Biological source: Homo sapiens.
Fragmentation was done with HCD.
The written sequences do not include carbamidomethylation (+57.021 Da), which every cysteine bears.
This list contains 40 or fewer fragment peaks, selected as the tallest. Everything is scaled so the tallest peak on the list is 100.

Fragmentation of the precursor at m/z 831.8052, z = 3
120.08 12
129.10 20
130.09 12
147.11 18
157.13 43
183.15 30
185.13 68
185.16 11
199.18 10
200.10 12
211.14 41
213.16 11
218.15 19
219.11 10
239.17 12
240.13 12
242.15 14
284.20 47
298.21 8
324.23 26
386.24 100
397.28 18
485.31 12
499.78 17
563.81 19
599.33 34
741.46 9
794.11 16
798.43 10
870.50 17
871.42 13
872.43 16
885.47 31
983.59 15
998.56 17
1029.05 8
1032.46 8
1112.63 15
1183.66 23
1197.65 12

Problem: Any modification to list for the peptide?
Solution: Modified: yes (oxidation on M5).

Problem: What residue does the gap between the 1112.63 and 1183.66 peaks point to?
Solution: Gap 71.03: alanine (A), residue mass 71.04.

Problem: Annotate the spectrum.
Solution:
| m/z | ion |
|---|---|
| 147.11 | y1 +K |
| 218.15 | y2 +A |
| 386.24 | y4 +PA |
| 741.46 | y7 +QKV |
| 870.50 | y8 +E |
| 983.59 | y9 +L |
| 1112.63 | y10 +E |
| 1183.66 | y11 +A |
| 1029.05 | y19++ |
| 794.11 | y22+++ +PLL |
| 211.14 | b2 +LP |
| 324.23 | b3 +L |
| 885.47 | b8 |
| 998.56 | b9 +I |
| 1197.65 | b11 +QA |
| 129.10 | y1-H2O |
| 130.09 | y1-NH3 |
| 183.15 | a2 |
| 157.13 | internal-AL-CO |
| 185.13 | internal-AL |
| 185.16 | internal-VI-CO |
| 200.10 | internal-QA |
| 213.16 | internal-VI |
| 240.13 | internal-PAA |
| 242.15 | internal-IQ |

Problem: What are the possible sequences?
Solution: LPLLM[+15.9949]DSVIQALAELEQKVPAAK [98%]